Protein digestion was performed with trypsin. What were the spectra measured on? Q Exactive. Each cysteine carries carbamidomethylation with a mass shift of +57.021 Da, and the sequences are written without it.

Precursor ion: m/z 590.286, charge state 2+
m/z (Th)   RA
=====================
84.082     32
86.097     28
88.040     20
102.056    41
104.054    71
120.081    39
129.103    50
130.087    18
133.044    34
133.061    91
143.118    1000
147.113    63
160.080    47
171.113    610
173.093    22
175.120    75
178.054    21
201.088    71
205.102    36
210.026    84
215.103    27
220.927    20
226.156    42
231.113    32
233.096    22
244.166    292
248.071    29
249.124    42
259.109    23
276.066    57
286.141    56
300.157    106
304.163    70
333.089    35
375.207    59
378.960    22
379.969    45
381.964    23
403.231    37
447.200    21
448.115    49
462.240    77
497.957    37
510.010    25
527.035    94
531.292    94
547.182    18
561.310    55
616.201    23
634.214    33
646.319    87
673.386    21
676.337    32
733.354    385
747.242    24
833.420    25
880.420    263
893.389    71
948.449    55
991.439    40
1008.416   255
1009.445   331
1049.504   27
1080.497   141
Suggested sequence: VAEFSDQVER
Probability: 99%
PTMs: none
Intensity explained: 53%
Bond coverage: 9 of 9
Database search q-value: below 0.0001
Measured neutral mass: 1178.557 Da
Order not shown by the fragments: none
Ions assigned:
mz,ion
175.120,y1
304.163,y2
403.231,y3
531.292,y4
646.319,y5
733.354,y6
880.420,y7
1080.497,y9
171.113,b2
300.157,b3
143.118,a2
173.093,int(AE-CO)
201.088,int(AE)
88.040,imm D
102.056,imm E
120.081,imm F
Likely interfering peptide: AVDCGDVSMPK (2+), giving y1 147.113, y2 244.166, b3 286.141, y3 375.207, y4 462.240, y5 561.310, y6 676.337, y8 893.389, y9 1008.416